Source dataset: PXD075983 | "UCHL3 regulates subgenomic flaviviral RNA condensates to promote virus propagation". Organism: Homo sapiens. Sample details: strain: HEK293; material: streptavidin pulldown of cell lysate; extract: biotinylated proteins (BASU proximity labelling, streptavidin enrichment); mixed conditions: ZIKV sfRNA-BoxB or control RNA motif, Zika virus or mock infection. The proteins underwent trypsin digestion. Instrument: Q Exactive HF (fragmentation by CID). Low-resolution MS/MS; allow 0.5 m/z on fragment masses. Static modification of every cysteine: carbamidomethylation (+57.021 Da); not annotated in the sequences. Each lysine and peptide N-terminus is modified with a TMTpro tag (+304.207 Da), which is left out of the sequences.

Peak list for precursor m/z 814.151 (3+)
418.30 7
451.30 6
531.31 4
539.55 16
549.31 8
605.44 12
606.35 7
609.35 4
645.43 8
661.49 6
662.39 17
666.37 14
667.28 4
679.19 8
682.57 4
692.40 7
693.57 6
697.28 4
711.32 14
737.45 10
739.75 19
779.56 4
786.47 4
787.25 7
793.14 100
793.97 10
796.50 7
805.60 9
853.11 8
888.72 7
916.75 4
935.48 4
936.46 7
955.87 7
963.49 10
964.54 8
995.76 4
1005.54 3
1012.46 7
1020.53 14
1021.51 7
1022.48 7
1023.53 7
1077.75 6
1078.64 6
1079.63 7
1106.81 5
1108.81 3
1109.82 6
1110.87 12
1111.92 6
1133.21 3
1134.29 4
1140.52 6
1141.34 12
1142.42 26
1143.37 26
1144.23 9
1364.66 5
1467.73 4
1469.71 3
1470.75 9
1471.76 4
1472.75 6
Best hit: LINKPM(+15.99)VGPEAGGTK (0.99)
Calculated monoisotopic mass: 2439.4341 Da | Bonds covered: 11 of 14 | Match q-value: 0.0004 | Neutral mass: 2439.431 Da | Residues the ladder does not order: P5-M6, P9-E10, G13-T14
Interpreted peaks: b1 at 418.30; y1 at 451.30; b2 at 531.31; b4²⁺ at 539.55; y3 at 609.35; b3 at 645.43; b6²⁺ at 661.49; y4 at 666.37; y4 iso1 at 667.28; y11²⁺ at 682.57; b7²⁺ at 711.32; y5 at 737.45; b8²⁺ at 739.75; b12²⁺ at 916.75; y7 at 963.49; y7 iso1 at 964.54; b14²⁺ at 995.76; y8 at 1020.53; y8 iso1 at 1021.51; b4 at 1077.75